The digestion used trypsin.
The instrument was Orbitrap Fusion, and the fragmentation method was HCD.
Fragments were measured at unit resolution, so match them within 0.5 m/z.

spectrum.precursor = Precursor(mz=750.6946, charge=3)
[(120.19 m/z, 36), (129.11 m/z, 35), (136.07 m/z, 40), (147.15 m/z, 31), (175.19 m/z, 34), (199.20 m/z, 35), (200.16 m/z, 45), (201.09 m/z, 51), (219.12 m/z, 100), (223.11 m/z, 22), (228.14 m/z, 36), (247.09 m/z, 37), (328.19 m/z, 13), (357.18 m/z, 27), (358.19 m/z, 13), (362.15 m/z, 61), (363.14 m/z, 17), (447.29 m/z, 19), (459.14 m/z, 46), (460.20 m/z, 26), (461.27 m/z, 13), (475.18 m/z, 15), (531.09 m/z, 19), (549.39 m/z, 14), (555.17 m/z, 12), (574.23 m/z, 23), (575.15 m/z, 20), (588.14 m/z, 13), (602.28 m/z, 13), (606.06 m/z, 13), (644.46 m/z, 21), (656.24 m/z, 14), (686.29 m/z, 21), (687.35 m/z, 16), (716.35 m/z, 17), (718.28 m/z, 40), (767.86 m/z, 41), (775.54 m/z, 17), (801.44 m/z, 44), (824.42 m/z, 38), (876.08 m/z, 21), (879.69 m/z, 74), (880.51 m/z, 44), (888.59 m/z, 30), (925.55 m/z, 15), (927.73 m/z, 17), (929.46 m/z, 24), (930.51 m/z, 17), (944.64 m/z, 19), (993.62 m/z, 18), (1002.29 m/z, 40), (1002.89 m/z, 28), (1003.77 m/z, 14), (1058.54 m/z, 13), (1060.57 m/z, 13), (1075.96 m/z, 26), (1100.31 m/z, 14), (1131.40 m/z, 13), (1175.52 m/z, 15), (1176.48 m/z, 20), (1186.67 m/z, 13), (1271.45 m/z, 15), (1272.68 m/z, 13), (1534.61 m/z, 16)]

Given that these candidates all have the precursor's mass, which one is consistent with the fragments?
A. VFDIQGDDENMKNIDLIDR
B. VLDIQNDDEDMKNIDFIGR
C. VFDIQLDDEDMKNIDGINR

It's C: VFDIQLDDEDMKNIDGINR.

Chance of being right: 0.99
What each peak is: 120.19: Imm-F; 175.19: y1; 219.12: a2; 247.09: b2; 362.15: b3; 363.14: b3 13C; 447.29: a4; 459.14: y4; 475.18: b4; 531.09: y9++; 574.23: y5; 588.14: y10++; 716.35: b6; 767.86: y13++; 801.44: y7; 824.42: y14++; 888.59: y15++; 929.46: y8; 930.51: y8 13C; 993.62: y17-H2O++; 1002.29: y17++; 1060.57: y9; 1075.96: y18++; 1175.52: y10; 1534.61: y13